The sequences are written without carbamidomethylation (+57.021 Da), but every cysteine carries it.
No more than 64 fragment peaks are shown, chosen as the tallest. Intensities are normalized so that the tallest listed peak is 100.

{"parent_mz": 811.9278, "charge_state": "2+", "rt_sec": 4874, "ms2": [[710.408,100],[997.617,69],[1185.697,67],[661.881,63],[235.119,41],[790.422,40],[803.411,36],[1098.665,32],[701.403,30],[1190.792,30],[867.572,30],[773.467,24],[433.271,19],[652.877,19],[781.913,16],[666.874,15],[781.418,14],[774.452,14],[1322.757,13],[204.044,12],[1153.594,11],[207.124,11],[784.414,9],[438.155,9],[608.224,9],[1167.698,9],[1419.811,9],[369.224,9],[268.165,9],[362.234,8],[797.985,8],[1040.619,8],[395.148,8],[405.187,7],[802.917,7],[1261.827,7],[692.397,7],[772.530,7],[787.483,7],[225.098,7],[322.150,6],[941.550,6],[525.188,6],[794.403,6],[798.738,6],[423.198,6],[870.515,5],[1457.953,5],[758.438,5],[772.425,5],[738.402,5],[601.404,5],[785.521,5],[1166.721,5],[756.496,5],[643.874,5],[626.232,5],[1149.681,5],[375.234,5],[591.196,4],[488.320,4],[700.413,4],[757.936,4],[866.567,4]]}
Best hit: (+43.01)-CPHSTPLWLLLSR (confidence 99%)
PTMs: carbamylation on the N-terminus
Chemical formula: C73H115N21O19S
Calculated monoisotopic mass: 1621.8399 Da
Error: +0.7 ppm
Intensity explained: 60%
Cleavages seen: 9 of 12
Taxon: Homo sapiens
Neutral mass: 1621.841 Da
Ions assigned: 710.408 -> y12^2 | 997.617 -> y8 | 1185.697 -> y10 | 661.881 -> y11^2 | 235.119 -> PH internal | 803.411 -> prec-NH3^2 | 1098.665 -> y9 | 701.403 -> y12-H2O^2 | 652.877 -> y11-H2O^2 | 1322.757 -> y11 | 204.044 -> b1 | 207.124 -> PH-CO internal | 438.155 -> b3 | 608.224 -> b5-H2O | 1167.698 -> y10-H2O | 1419.811 -> y12 | 802.917 -> prec-H2O^2 | 787.483 -> y6 | 225.098 -> HS internal | 322.150 -> PHS internal | 525.188 -> b4 | 423.198 -> PHST internal | 601.404 -> y5 | 626.232 -> b5 | 375.234 -> y3 | 488.320 -> y4

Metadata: Organism(s): Homo sapiens. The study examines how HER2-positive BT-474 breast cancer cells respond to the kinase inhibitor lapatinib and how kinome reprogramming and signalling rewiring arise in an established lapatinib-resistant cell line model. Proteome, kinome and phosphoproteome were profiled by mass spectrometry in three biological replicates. Sample conditions: strain: BT-474; material: cultured breast cancer cells; extract: full proteome, hydrophilic strong anion exchange fractionation; fraction: 3. The protease used was trypsin. Peptide fragmentation: HCD.